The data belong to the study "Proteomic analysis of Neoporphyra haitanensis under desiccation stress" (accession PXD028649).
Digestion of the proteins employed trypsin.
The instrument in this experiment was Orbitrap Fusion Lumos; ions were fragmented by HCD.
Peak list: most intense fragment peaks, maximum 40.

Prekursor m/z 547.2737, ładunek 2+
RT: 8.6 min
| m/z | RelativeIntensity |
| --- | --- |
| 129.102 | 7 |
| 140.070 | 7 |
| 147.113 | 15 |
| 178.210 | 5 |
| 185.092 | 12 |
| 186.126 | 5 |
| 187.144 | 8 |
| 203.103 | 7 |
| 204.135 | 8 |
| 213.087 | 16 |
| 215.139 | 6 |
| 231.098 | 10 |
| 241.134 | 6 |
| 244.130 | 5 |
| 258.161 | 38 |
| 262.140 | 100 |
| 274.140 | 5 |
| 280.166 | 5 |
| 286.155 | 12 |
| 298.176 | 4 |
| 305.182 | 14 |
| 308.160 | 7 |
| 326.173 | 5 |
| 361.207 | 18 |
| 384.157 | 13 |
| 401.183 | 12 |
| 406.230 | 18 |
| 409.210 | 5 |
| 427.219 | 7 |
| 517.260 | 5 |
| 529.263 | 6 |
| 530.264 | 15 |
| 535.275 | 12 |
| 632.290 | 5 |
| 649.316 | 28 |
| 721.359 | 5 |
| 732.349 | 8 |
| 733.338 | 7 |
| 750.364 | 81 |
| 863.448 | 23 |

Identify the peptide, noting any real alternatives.
ETITNETTGK (0.99)

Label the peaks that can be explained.
| m/z | ion |
|---|---|
| 129.10 | y1-H2O |
| 147.11 | y1 |
| 186.13 | y2-H2O |
| 187.14 | internal-TI-CO |
| 203.10 | a2 |
| 204.14 | y2 |
| 213.09 | b2-H2O |
| 215.14 | internal-TI |
| 231.10 | b2 |
| 305.18 | y3 |
| 326.17 | b3-H2O |
| 406.23 | y4 |
| 427.22 | b4-H2O |
| 517.26 | y5-H2O |
| 535.28 | y5 |
| 632.29 | y6-NH3 |
| 649.32 | y6 |
| 732.35 | y7-H2O |
| 733.34 | y7-NH3 |
| 750.36 | y7 |
| 863.45 | y8 |